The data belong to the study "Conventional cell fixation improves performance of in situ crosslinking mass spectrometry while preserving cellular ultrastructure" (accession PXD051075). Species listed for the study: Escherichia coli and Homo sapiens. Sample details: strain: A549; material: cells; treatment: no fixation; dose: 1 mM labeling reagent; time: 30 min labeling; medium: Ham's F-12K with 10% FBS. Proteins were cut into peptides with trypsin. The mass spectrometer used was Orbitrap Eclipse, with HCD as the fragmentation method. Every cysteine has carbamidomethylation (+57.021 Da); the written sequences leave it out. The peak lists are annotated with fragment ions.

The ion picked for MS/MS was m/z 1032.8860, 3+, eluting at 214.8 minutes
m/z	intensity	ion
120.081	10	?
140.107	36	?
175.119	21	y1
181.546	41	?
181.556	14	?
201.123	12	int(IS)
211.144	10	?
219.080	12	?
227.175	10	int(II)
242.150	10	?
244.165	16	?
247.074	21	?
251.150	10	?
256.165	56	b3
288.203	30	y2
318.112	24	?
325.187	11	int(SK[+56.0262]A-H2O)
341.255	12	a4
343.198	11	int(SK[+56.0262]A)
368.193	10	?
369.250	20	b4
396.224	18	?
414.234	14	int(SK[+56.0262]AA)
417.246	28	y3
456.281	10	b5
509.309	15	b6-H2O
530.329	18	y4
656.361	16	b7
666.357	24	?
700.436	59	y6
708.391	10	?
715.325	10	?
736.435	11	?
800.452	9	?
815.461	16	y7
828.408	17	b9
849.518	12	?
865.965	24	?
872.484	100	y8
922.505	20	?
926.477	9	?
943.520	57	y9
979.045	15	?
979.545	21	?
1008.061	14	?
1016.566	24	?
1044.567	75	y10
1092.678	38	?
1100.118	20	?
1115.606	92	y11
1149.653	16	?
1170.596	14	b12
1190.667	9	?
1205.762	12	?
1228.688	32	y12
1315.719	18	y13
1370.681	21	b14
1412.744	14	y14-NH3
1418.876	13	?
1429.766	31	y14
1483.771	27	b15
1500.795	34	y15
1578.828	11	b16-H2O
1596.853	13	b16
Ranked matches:
1) AAIISAEGDSK[+56.0262]AAELIANSLATAGDGLIELR (90%)
Elemental formula: C133H226N36O48 | Calculated monoisotopic mass: 3095.6350 Da | Matched intensity: 63% | From protein: Prohibitin 1 (PHB1, P35232) | Residues: 209-239